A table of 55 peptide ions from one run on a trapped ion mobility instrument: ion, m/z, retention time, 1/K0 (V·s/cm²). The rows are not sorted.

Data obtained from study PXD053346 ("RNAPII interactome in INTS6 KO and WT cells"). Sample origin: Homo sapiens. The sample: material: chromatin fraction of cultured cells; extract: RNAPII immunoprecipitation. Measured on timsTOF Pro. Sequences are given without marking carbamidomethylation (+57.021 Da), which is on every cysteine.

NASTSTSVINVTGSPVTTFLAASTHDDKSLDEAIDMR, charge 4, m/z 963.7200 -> 1/K0 1.102, RT 39.9 min
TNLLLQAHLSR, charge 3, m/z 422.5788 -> 1/K0 0.762, RT 22.5 min
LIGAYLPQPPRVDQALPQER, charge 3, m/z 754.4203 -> 1/K0 0.894, RT 30.1 min
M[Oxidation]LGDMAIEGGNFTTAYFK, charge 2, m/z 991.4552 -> 1/K0 1.148, RT 35.0 min
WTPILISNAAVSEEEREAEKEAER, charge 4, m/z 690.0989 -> 1/K0 0.904, RT 31.2 min
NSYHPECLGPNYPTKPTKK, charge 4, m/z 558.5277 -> 1/K0 0.794, RT 12.0 min
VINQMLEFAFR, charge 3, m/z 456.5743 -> 1/K0 0.728, RT 38.0 min
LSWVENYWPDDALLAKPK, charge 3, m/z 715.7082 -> 1/K0 0.957, RT 36.7 min
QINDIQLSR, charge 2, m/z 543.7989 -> 1/K0 0.845, RT 17.5 min
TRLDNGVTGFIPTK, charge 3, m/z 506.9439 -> 1/K0 0.777, RT 23.5 min
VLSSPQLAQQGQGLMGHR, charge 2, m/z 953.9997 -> 1/K0 1.186, RT 21.4 min
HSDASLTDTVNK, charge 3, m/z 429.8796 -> 1/K0 0.742, RT 9.8 min
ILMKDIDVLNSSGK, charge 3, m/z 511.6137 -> 1/K0 0.794, RT 25.4 min
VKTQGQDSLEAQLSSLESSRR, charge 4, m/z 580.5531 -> 1/K0 0.830, RT 24.5 min
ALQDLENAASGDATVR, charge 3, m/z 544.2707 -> 1/K0 0.834, RT 22.6 min
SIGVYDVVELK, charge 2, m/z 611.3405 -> 1/K0 0.921, RT 30.8 min
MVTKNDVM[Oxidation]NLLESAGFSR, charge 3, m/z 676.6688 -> 1/K0 0.839, RT 33.7 min
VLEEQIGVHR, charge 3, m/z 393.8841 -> 1/K0 0.710, RT 14.2 min
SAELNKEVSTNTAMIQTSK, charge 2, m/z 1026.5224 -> 1/K0 1.198, RT 17.5 min
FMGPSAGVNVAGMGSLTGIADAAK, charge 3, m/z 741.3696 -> 1/K0 1.003, RT 36.2 min
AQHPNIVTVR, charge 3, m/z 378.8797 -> 1/K0 0.760, RT 11.9 min
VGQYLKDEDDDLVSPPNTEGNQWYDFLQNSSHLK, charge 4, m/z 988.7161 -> 1/K0 0.892, RT 36.0 min
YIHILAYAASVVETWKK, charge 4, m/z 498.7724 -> 1/K0 0.818, RT 41.4 min
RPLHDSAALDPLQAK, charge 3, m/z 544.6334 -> 1/K0 0.837, RT 16.2 min
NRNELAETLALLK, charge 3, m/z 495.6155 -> 1/K0 0.779, RT 32.6 min
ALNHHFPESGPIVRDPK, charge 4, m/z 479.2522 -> 1/K0 0.809, RT 14.1 min
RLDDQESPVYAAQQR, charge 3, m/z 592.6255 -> 1/K0 0.861, RT 14.4 min
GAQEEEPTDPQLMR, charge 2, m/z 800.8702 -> 1/K0 0.987, RT 17.3 min
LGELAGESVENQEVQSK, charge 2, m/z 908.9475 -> 1/K0 1.051, RT 18.2 min
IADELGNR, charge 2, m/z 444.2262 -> 1/K0 0.754, RT 11.6 min
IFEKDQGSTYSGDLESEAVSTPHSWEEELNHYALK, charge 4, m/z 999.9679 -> 1/K0 1.133, RT 32.4 min
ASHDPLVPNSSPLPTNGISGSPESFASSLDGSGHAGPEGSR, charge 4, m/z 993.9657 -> 1/K0 1.116, RT 30.3 min
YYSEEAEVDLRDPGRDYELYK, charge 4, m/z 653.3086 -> 1/K0 0.892, RT 24.8 min
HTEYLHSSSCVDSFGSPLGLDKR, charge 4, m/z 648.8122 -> 1/K0 0.939, RT 21.8 min
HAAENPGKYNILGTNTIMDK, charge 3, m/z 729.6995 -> 1/K0 0.980, RT 21.8 min
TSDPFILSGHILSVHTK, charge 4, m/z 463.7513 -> 1/K0 0.759, RT 28.5 min
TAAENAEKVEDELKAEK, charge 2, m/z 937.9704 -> 1/K0 1.080, RT 15.9 min
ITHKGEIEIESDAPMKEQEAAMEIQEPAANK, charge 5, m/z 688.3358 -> 1/K0 0.972, RT 21.9 min
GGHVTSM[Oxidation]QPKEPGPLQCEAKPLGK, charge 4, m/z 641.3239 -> 1/K0 0.879, RT 13.0 min
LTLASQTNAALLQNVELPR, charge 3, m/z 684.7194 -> 1/K0 0.935, RT 35.0 min
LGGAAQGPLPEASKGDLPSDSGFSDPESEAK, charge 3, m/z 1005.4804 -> 1/K0 1.014, RT 24.4 min
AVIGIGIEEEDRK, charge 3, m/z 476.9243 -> 1/K0 0.769, RT 20.1 min
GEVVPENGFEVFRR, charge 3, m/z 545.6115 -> 1/K0 0.793, RT 26.4 min
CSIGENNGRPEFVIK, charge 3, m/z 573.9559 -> 1/K0 0.852, RT 20.4 min
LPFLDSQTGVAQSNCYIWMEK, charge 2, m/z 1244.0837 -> 1/K0 1.253, RT 39.1 min
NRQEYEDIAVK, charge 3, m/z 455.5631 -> 1/K0 0.728, RT 13.5 min
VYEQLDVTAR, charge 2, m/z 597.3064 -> 1/K0 0.886, RT 18.5 min
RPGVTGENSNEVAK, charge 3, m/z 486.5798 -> 1/K0 0.755, RT 7.2 min
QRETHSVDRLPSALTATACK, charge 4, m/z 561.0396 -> 1/K0 0.843, RT 15.7 min
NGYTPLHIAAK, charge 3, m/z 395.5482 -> 1/K0 0.735, RT 16.6 min
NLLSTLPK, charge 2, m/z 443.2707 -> 1/K0 0.770, RT 25.2 min
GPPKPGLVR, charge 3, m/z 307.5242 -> 1/K0 0.667, RT 10.0 min
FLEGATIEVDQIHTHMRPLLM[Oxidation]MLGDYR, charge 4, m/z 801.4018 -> 1/K0 0.967, RT 41.9 min
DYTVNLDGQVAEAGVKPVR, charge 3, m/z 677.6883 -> 1/K0 0.964, RT 24.6 min
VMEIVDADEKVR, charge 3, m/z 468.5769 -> 1/K0 0.787, RT 18.1 min